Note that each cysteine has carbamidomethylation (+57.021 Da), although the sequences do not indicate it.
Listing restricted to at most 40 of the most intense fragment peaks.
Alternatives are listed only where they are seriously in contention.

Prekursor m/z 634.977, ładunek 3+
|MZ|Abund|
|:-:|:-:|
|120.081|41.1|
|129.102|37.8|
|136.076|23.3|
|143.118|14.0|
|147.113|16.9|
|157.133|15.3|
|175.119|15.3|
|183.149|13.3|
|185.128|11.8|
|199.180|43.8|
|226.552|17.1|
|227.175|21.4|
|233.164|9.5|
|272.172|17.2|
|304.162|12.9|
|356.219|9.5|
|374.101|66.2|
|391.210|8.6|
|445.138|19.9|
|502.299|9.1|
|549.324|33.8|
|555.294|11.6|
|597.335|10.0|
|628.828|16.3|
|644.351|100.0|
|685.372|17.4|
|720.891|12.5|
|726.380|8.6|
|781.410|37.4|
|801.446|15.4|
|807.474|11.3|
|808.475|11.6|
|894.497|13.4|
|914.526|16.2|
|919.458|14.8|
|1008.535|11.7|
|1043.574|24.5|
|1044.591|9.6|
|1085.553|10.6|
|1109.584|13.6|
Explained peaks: 175.12 [y1 +R], 272.17 [y2 +P], 644.35 [y5 +PFQ], 781.41 [y6 +H], 391.21 [y6 2+], 894.50 [y7 +L], 1008.54 [y8 +N], 1109.58 [y9 +T], 555.29 [y9 2+], 628.83 [y10 2+ +F], 685.37 [y11 2+ +L], 720.89 [y12 2+ +A], 374.10 [b3-H2O], 445.14 [b4-H2O], 157.13 [internal AL-CO], 185.13 [internal AL], 120.08 [immonium F]
Proposed peptides:
#1 EDM(+15.99)AALFTNLHPFQPR: 99%
Modifications: oxidation on M3 | Chemical formula: C85H127N23O25S | Monoisotopic mass: 1901.9094 Da | Source protein: Probable glycine dehydrogenase (decarboxylating) subunit 2 (gcvPB, H9UCE6) | Neutral mass: 1901.909 Da | Cleavage: one end was not made by the enzyme

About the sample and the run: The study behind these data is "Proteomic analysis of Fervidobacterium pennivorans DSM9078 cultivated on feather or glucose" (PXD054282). The sample analysed here came from Fervidobacterium pennivorans DSM 9078. Recorded for this sample: strain: DSM 9078; genome: CP003260. Cleaved with trypsin. The instrument was Orbitrap Exploris 480.